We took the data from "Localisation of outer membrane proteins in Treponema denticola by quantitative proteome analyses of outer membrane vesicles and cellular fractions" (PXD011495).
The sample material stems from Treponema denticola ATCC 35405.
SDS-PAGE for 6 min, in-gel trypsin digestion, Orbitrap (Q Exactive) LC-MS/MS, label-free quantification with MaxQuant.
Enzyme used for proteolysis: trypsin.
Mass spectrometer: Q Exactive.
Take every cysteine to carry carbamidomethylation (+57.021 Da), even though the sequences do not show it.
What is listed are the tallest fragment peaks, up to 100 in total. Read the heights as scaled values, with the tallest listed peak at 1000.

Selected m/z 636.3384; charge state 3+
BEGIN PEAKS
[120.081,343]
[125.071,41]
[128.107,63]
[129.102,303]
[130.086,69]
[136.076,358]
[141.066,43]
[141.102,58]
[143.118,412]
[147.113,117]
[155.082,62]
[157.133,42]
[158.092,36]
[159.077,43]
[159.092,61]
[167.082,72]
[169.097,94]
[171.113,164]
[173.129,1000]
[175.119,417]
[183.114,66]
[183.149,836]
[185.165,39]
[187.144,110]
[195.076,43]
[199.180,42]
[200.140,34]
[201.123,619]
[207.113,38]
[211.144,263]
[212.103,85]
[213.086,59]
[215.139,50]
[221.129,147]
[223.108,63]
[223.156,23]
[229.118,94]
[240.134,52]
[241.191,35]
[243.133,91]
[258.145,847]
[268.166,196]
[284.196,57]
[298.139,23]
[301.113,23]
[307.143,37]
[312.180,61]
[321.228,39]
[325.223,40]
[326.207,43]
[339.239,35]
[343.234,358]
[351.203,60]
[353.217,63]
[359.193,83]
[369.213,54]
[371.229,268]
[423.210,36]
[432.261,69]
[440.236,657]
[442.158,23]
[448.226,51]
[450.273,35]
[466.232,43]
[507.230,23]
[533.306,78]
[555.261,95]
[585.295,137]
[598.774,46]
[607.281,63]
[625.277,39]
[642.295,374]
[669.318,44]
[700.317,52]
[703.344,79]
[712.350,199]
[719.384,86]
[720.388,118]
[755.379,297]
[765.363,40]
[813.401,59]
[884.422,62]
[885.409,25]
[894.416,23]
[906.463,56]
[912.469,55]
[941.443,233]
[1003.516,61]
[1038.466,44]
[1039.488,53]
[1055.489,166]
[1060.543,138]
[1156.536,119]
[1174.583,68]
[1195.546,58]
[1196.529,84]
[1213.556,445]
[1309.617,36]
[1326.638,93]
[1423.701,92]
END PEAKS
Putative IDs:
1) SLGIIPIGTNGEISDGAHR (0.99)
PTMs: none | Formula: C81H135N25O28 | Error: +1.3 ppm | Matched intensity: 69% | Bond coverage: 16 of 18 | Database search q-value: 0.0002 | Organism: Treponema denticola | Observed mass: 1905.993 Da | Order not fixed by the main ion series: S1-L2, G16-A17
Fragment ions:
175.119: y1 +R
312.180: y2 +H
440.236: y4 +GA
555.261: y5 +D
642.295: y6 +S
755.379: y7 +I
884.422: y8 +E
941.443: y9 +G
1055.489: y10 +N
1156.536: y11 +T
1213.556: y12 +G
607.281: y12(2+)
1326.638: y13 +I
1423.701: y14 +P
712.350: y14(2+)
201.123: b2 +SL
258.145: b3 +G
371.229: b4 +I
158.092: y1-NH3
423.210: y4-NH3
1038.466: y10-NH3
1195.546: y12-H2O
1196.529: y12-NH3
598.774: y12-NH3(2+)
1309.617: y13-NH3
703.344: y14-H2O(2+)
183.114: b2-H2O
240.134: b3-H2O
353.217: b4-H2O
173.129: a2
343.234: a4
141.066: int. GT-H2O
143.118: int. LG-CO
159.077: int. GT
171.113: int. LG
183.149: int. IP-CO
211.144: int. IP
215.139: int. EI-CO
243.133: int. EI
268.166: int. PIG
284.196: int. LGI
301.113: int. NGE
369.213: int. PIGT